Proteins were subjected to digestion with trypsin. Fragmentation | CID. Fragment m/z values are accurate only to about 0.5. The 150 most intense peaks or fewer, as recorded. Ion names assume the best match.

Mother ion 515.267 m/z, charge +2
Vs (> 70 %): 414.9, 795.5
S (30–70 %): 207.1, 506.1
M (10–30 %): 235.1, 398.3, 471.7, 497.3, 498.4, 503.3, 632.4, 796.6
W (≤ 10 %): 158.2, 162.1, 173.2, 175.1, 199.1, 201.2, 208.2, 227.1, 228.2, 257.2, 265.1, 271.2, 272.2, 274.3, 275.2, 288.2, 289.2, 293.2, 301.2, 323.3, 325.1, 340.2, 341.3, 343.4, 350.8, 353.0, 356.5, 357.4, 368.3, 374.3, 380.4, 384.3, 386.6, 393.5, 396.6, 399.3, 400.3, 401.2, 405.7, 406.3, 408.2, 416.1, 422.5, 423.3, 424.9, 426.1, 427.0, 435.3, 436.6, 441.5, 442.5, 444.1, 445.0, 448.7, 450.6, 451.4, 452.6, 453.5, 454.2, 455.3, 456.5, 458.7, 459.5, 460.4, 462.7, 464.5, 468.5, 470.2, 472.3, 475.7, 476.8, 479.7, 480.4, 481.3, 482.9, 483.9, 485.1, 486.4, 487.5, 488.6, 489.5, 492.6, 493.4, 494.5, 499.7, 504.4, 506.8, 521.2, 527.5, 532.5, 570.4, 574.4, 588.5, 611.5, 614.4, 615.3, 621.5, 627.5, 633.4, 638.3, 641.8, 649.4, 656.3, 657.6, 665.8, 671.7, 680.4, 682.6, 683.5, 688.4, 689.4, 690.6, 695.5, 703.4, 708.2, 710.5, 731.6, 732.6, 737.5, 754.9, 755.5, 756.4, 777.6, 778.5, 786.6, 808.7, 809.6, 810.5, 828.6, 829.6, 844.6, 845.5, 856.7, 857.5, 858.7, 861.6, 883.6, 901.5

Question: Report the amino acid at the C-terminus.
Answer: K, lysine.

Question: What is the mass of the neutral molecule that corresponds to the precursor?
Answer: 1028.519 Da, obtained as 2 × (m/z − 1.00728).

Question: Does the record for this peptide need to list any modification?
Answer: No, nothing to report.

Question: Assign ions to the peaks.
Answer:
m/z 275.2: y2
m/z 374.3: y3
m/z 503.3: y4
m/z 632.4: y5
m/z 795.5: y6
m/z 471.7: y7^2
m/z 235.1: b2
m/z 398.3: b3
m/z 656.3: b5
m/z 755.5: b6
m/z 614.4: y5-H2O
m/z 777.6: y6-H2O
m/z 638.3: b5-H2O
m/z 207.1: a2
m/z 506.1: prec-H2O^2
m/z 399.3: b3+i
m/z 504.4: y4+i
m/z 615.3: y5-H2O+i
m/z 633.4: y5+i
m/z 756.4: b6+i
m/z 796.6: y6+i

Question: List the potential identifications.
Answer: SFYEEVKK [near certain]

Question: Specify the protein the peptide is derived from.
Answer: Protein DegV (degV, P32436), residues 47 to 54.

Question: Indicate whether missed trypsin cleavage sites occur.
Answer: 1 altogether: after K7.